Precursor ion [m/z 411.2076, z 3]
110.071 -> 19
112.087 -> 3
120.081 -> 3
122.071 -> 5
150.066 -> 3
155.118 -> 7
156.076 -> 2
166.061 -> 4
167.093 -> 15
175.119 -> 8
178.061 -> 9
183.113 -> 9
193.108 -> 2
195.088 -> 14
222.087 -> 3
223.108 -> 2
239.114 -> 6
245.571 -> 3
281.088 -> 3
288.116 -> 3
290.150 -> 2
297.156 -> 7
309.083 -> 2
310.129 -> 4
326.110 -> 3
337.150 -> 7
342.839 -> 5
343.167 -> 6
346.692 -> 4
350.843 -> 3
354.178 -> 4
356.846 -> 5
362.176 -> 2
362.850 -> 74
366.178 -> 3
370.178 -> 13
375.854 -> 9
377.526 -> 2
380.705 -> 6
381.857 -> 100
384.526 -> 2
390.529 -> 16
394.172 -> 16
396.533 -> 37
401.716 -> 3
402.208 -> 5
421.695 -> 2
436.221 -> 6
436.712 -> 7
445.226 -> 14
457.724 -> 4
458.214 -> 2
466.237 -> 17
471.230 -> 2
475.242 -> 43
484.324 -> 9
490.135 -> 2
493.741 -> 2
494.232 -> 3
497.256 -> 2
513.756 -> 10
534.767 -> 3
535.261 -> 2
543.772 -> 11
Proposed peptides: unidentified
Measured neutral mass: 1230.601 Da

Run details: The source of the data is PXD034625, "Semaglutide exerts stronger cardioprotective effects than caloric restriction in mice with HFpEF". The material is from Mus musculus. Proteins from plasma digested with trypsin, peptides fractionated offline (Dionex Ultimate 3000), separated by Easy-nLC 1200 and measured on Orbitrap Exploris 480 or Q Exactive HF; DDA library runs, DIA for samples. Sample conditions: material: blood plasma. Enzyme used for proteolysis: trypsin. The spectra were recorded with HCD fragmentation.